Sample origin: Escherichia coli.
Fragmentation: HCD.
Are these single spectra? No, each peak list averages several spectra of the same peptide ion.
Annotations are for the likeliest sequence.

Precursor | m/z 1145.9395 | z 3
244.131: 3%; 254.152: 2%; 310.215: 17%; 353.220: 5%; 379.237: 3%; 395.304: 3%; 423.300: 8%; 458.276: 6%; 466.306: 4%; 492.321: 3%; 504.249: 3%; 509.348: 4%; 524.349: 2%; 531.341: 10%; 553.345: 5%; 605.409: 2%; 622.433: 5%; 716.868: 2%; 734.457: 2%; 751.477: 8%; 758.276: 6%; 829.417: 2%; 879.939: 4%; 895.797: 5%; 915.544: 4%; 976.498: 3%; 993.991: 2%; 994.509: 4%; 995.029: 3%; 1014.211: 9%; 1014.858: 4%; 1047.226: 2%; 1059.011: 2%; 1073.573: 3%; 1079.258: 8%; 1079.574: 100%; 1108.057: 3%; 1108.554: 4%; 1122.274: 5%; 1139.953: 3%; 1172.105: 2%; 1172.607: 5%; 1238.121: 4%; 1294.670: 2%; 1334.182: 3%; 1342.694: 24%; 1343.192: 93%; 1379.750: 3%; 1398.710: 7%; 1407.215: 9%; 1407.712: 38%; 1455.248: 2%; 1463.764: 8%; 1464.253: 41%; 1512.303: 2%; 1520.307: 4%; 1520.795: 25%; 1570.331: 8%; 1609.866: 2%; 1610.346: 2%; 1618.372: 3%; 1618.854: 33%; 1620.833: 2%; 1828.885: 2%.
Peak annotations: 531.341 y4; 915.544 y8; 458.276 y8++; 716.868 y13++; 994.509 y18++; 1059.011 y19++; 1108.554 y20++; 1172.607 y21++; 1238.121 y22++; 1294.670 y23++; 1343.192 y24++; 1407.712 y25++; 1464.253 y26++; 1520.795 y27++; 1570.331 y28++; 1047.226 y28+++; 1618.854 y29++; 1079.574 y29+++; 1122.274 y30+++; 509.348 b5; 622.433 b6; 751.477 b7; 1334.182 y24-H2O++; 1398.710 y25-H2O++; 1455.248 y26-H2O++; 1512.303 y27-NH3++; 1609.866 y29-H2O++; 1610.346 y29-NH3++; 379.237 b4-NH3; 492.321 b5-NH3; 605.409 b6-NH3; 734.457 b7-NH3; 1139.953 p-H2O+++; 310.215 internal PVL; 423.300 internal PVLL
Putative IDs: {"AKPVLLEPIMKVEVETPEEN[Deamidated]TGDVIGDLSRR": "99%"}
Modified residues: deamidation on N20
Elemental formula: C149H251N39O51S
Monoisotopic mass: 3434.7967 Da
Matched intensity: 78%
Species: Escherichia coli